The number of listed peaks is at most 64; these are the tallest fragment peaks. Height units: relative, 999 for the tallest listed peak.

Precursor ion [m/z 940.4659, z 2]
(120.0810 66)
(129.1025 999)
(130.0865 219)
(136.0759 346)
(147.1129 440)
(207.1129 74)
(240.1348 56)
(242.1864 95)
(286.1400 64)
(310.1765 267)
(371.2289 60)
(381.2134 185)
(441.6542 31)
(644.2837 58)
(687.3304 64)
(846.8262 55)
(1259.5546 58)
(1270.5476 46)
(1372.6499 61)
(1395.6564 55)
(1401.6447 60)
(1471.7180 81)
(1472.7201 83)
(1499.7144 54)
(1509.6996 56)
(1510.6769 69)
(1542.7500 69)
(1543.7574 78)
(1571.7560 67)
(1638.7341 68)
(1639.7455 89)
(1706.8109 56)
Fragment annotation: y1 147.11 | y2 310.18 | y3 381.21 | y12 1395.66 | y13 1509.70 | y14 1638.73 | b2 242.19 | b3 371.23 | b11 2+ 644.28 | b13 1499.71 | y1-H2O 129.10 | y1-NH3 130.09 | b11-NH3 1270.55 | a13 1471.72 | imm. F 120.08 | imm. Y 136.08 | a13 isotope 1472.72 | y14 isotope 1639.75
Putative peptide: IKENGVC(+57.02)TEFSLVAYK with a sodium ion in place of a proton (+21.982 Da) (unlocalised) 0.40
Observed mass: 1878.917 Da

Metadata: The biological source of the sample is Rattus norvegicus. Recorded for this sample: method: nanoLC-MS/MS, data-dependent acquisition, label-free. Proteins were proteolysed with trypsin.